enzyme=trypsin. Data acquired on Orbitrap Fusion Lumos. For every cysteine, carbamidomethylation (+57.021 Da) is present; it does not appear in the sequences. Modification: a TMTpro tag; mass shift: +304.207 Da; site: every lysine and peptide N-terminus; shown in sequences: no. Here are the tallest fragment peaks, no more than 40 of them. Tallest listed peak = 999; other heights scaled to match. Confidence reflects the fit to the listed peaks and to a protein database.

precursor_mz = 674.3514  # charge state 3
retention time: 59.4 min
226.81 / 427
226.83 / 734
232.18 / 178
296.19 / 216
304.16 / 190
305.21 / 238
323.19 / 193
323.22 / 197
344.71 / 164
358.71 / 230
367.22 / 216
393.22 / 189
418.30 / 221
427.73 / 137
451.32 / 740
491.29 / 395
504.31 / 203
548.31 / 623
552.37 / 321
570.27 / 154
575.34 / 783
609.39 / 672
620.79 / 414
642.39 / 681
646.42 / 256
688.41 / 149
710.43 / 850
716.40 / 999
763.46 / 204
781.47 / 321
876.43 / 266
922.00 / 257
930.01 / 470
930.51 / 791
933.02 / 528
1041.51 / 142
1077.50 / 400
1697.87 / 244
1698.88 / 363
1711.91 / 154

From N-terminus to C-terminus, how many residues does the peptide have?
Its length is 13 residues.

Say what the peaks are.
y(3)-H2O++ = 296.19, cleaved tag = 305.21, y(1)+ = 451.32, b(1)+ = 491.29, b(2)+ = 548.31, y(2)+ = 552.37, y(3)+ = 609.39, a(4)+ = 688.41, y(4)+ = 710.43, b(4)+ = 716.40, y(5)-H2O+ = 763.46, y(5)+ = 781.47, b(5)+ = 876.43, b(7)+ = 1077.50

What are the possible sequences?
WGPACSNYATGTK (0.99)

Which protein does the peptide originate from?
Transglycosylase SLT domain-containing protein (Bd1220, Q6MNM6), residues 65 to 77.

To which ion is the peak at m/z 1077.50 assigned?
mz=1077.50; ion=b(7)+; description=the first 7 residues (WGPACSN), charge 1+